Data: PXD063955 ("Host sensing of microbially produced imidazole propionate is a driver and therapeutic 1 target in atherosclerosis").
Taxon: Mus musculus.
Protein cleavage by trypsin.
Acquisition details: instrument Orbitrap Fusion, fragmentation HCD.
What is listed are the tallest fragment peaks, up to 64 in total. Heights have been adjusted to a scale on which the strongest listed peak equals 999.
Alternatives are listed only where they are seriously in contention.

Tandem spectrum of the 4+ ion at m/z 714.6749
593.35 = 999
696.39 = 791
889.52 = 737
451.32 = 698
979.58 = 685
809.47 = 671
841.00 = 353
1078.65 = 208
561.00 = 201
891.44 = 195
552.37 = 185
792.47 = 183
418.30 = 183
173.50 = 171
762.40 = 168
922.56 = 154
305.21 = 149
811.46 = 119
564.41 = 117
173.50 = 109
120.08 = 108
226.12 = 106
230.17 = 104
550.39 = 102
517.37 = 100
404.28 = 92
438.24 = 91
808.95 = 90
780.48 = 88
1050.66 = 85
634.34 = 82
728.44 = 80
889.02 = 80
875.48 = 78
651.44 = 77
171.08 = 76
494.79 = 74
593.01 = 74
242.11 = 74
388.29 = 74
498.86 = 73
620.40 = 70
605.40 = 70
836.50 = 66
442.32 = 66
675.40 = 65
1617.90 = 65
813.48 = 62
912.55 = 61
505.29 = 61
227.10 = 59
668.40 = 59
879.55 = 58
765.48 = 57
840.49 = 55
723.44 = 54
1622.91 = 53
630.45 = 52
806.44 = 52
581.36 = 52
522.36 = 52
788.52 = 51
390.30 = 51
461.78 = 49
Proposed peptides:
1) [TMTpro]-LYDILGVPPGASENELK[TMTpro]K[TMTpro], probability 99%
PTMs: a TMTpro tag on the N-terminus, a TMTpro tag on K17 and a TMTpro tag on K18
Formula: C112[13C]21H218N24[15N]6O37
Calculated mass: 2854.6626 Da
Precursor mass error: +2.8 ppm
Explained intensity: 65%
Bonds covered: 14 of 17
Protein: DnaJ homolog subfamily A member 2 (Dnaja2, Q9QYJ0)
Protein positions: 9-26
Order not fixed by the main ion series: G10-A11, S12-E13, N14-E15
Peak annotations:
ion	m/z
PGA internal	226.12
intact tag	305.21
a1	390.30
b1	418.30
y2++	442.32
y1	451.32
y3++	498.86
y10+++	561.00
b2	581.36
y11+++	593.35
y5++	620.40
a3	668.40
b3	696.39
y7++	728.44
y9++	792.47
b4	809.47
y10++	841.00
y11++	889.52
b5	922.56
b6	979.58
a7	1050.66
b7	1078.65